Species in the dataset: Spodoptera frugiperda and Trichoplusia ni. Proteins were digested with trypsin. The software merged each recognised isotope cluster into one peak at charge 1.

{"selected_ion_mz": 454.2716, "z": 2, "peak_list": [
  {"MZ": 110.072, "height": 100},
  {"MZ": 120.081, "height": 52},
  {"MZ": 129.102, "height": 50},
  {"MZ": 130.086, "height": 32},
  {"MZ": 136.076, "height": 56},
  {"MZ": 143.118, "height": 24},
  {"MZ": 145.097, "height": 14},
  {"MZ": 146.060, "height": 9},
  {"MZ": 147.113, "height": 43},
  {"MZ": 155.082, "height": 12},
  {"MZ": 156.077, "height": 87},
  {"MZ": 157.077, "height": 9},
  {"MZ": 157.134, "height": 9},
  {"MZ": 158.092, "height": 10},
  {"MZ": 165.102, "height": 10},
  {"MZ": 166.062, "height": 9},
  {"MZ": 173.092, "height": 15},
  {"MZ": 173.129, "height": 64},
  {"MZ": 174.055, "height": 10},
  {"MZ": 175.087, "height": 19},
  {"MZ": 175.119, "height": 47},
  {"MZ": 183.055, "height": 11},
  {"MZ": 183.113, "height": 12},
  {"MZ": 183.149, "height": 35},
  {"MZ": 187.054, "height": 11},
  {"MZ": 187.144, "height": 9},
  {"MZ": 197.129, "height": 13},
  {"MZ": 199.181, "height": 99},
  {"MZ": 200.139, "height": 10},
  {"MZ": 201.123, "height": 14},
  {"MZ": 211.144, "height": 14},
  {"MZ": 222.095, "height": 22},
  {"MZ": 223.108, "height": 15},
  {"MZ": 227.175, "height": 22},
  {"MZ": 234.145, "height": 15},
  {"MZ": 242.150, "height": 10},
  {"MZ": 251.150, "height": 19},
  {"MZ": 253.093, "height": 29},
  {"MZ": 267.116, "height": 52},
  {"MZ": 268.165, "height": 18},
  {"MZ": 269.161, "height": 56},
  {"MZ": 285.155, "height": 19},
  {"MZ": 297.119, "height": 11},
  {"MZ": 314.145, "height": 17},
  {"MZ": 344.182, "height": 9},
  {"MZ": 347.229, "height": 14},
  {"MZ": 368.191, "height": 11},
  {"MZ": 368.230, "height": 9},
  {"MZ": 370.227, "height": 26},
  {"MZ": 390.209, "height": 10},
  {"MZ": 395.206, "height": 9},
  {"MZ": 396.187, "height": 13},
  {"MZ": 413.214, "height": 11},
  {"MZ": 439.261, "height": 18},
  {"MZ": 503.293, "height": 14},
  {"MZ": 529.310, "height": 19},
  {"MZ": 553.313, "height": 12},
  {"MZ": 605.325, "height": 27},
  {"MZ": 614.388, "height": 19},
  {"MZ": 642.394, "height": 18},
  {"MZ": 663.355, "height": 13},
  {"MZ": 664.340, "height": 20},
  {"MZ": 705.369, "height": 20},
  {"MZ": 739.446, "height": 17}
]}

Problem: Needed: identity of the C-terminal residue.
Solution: Histidine, i.e. H.

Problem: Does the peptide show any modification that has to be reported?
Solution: No, nothing to report.

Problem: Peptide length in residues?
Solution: The peptide has 8 residues.

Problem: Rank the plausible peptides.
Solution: LLQNAVLH, very strong, 99%

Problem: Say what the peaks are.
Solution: 110.07 -> H immonium, 199.18 -> a2+, 156.08 -> y1+, 269.16 -> y2+, 227.18 -> b2+, 664.34 -> y6-NH3+, 285.16 -> int(NAV), 251.15 -> y2-H2O+, 314.15 -> int(QNA), 553.31 -> y5+, 413.21 -> int(QNAV), 368.23 -> y3+

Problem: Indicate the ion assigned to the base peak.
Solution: At m/z 110.072 the ion is H immonium, which denotes the immonium ion of histidine.

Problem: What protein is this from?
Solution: Carboxypeptidase D isoform X1 (LOC118274736, A0A9R0EWG1, Spodoptera frugiperda), residues 929 to 936; it is shared, with other genes numbering 1.

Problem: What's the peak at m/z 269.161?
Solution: It is y2+ at m/z 269.161: the last 2 residues (LH), charge 1+.